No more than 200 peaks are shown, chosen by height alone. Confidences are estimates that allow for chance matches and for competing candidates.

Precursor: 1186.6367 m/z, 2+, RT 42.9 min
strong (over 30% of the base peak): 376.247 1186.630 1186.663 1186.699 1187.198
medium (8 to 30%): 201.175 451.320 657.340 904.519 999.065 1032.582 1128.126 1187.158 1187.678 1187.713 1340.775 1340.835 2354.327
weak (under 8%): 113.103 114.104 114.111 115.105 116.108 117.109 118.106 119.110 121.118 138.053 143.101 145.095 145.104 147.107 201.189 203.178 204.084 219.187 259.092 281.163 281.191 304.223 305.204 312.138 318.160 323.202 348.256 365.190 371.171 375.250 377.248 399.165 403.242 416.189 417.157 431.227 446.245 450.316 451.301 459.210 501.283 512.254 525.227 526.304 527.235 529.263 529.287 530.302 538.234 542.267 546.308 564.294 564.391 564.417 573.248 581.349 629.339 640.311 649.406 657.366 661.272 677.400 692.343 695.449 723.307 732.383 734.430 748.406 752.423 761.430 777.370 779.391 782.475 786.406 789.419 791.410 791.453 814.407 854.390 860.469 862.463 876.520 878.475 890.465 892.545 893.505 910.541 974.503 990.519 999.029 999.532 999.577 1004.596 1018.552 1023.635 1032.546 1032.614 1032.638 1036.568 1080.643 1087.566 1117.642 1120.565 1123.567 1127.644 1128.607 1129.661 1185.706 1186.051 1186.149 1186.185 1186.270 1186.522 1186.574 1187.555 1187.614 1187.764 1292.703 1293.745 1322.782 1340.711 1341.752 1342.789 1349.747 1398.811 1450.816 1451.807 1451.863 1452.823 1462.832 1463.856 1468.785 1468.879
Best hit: (itraq8)-APGFNIQPYGIQSMLK(itraq8) [confident, 99%]
Mods: an iTRAQ 8-plex tag on the N-terminus and an iTRAQ 8-plex tag on K16 | Molecular formula: C95[13C]14H174N26[15N]2O28S | Calculated monoisotopic mass: 2371.3183 Da | Precursor error: -25.1 ppm | Backbone bonds with an ion: 11 of 15 | Observed mass: 2371.259 Da | Residues the ladder does not order: P2-F4, P8-Y9, M14-L15
Fragment assignments: precursor^2+ = 1186.663; b1 = 376.247; precursor^2+ 13C = 1187.158; y9 = 1340.775; y1 = 451.320; b7 = 1032.582; b6 = 904.519; internal PGFNIQ = 657.340; reporter ion = 115.105; y5 = 910.541; reporter ion = 118.106; y10 = 1468.785; y10-H2O = 1450.816; a1 = 348.256; reporter ion = 117.109; reporter ion = 114.104; b4 = 677.400; y7 = 1080.643; y4 = 782.475; reporter ion = 113.103; y11^2+ = 791.453; b1 13C = 377.248; reporter ion = 116.108; b9 = 1292.703; y15^2+ 13C = 999.532; y6 = 1023.635; y3 = 695.449; reporter ion = 119.110; reporter ion = 114.111; y15-NH3^2+ = 990.519; reporter ion = 121.118; y5-NH3 = 893.505; y15^2+ = 999.029; b11 = 1462.832; b10 = 1349.747

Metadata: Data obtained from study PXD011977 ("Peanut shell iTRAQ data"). Taxon: Arachis hypogaea. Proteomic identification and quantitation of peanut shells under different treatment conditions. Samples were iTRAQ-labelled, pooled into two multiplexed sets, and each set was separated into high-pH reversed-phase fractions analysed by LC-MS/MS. Experimental condition: run type: fraction series; material: shell; extract: high-pH reversed-phase peptide fraction; itraq channels: mixed treatment conditions. Enzyme: trypsin. The data come from TripleTOF 5600.